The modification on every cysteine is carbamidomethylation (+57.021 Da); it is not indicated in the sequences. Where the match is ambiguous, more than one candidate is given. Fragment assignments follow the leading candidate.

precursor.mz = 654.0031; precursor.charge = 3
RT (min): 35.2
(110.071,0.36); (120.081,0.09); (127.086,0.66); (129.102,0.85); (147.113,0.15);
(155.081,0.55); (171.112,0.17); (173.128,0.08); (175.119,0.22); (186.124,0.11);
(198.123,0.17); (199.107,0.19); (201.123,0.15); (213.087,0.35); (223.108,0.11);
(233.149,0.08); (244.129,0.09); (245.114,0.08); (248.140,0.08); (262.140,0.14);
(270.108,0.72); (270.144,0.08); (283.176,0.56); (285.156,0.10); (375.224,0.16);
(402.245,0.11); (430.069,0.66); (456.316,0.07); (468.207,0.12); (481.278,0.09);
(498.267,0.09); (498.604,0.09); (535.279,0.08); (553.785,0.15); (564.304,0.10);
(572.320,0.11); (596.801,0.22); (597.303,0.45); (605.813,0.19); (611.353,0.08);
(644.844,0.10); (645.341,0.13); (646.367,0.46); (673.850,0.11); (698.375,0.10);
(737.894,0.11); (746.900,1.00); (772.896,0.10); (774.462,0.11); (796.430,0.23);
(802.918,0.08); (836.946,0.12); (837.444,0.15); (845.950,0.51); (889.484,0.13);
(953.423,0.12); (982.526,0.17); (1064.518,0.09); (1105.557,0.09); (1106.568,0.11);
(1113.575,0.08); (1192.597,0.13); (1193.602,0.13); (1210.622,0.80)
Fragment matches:
y1 +K 147.113
y2 +D 262.140
y3 +I 375.224
y5 +HV 611.353
y7 +GQ 796.430
y9 +SV 982.526
y10 +M 1113.575
y11 +P 1210.622
y11^2 605.813
y13^2 +GK 698.375
y14^2 +P 746.900
y16^2 +PT 845.950
y16^3 564.304
b2 +GP 155.081
b3 +D 270.108
b5 +PT 468.207
y1-H2O 129.102
y2-H2O 244.129
y2-NH3 245.114
y11-NH3 1193.602
y11-NH3^2 597.303
y14-H2O^2 737.894
y16-H2O^2 836.946
y16-NH3^2 837.444
a2 127.086
int. PT-CO 171.112
int. GK 186.124
int. PT 199.107
int. PD 213.087
int. PGK 283.176
int. VGQ 285.156
int. PTPGK 481.278
immonium H 110.071
Leading candidate: GPDPTPGKPMSVGQHVIDK (99%)
Formula: C85H138N24O27S
Calculated mass: 1958.9884 Da
Cleavages seen: 12 of 18
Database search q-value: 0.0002
Source protein: Uncharacterized protein (LOC100305847, C6SWV3)
Location: 15-33
Organism: Glycine max
Neutral mass: 1958.987 Da
Residues the ladder does not order: G1-P2, P4-T5, G7-K8, S11-V12, G13-Q14, H15-V16

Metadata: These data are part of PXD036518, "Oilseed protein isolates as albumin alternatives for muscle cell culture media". The study tests bulk oilseed protein isolates from rapeseed, cottonseed and soybean as cheap replacements for recombinant albumin in serum-free media for bovine muscle stem cells. The isolates were characterized by shotgun proteomics to relate their protein composition to their function in culture. The sample: organism: Glycine max; material: soybean protein isolate; extract: alkaline extraction, acid precipitation, soluble at pH 7.2, ultrafiltration 3 kDa. The proteins were cleaved with trypsin. The instrument in this experiment was Orbitrap Exploris 480; ions were fragmented by HCD.